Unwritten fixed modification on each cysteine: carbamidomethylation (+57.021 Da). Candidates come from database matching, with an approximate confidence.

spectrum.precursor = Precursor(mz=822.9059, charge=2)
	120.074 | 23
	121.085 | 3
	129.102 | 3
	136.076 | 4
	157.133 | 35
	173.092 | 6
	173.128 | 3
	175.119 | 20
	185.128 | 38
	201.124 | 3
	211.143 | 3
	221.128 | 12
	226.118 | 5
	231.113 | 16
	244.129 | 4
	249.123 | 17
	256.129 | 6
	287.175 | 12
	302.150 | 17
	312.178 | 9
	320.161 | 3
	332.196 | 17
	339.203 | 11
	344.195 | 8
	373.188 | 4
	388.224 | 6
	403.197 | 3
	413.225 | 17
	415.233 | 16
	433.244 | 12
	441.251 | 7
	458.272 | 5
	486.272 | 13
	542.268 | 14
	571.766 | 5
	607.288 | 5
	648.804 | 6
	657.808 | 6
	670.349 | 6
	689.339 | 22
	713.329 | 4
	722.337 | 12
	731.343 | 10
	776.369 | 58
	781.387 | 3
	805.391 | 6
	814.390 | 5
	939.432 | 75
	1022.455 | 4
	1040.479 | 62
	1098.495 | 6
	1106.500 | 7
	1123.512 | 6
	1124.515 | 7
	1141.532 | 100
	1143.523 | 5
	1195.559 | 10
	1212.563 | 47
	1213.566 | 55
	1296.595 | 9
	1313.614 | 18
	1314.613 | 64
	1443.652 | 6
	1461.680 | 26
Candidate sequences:
1. ALFTATTYSFETHR, 99%
Mods: none
Formula: C75H109N19O23
Calculated mass: 1643.7944 Da
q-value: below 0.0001
Protein's organism: Sordaria macrospora
Order taken from the database: A1-L2
Peak assignments: 175.119 [y1], 312.178 [y2], 413.225 [y3], 542.268 [y4], 689.339 [y5], 776.369 [y6], 939.432 [y7], 1040.479 [y8], 1141.532 [y9], 1212.563 [y10], 1313.614 [y11], 185.128 [b2], 332.196 [b3], 433.244 [b4], 1123.512 [y9-H2O], 1296.595 [y11-NH3], 1443.652 [y12-NH3], 722.337 [y12-NH3 2+], 415.233 [b4-H2O], 486.272 [b5-H2O], 157.133 [a2], 814.390 [p-NH3 2+], 173.092 [int TA], 221.128 [int FT-CO], 231.113 [int FT-H2O], 249.123 [int FT], 302.150 [int FTA-H2O], 320.161 [int FTA], 136.076 [Imm-Y], 1124.515 [y9-H2O 13C], 1213.566 [y10 13C]

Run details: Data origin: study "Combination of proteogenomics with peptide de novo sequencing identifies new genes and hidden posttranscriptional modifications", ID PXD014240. Sample species: Sordaria macrospora. Experimental condition: strain: R19027 (wild type); genotype: wild type; genome: PRJNA391581; material: mycelium; time: 7 days; medium: BMM liquid medium; method: trypsin digestion, pH 8. Protease for the digest: trypsin.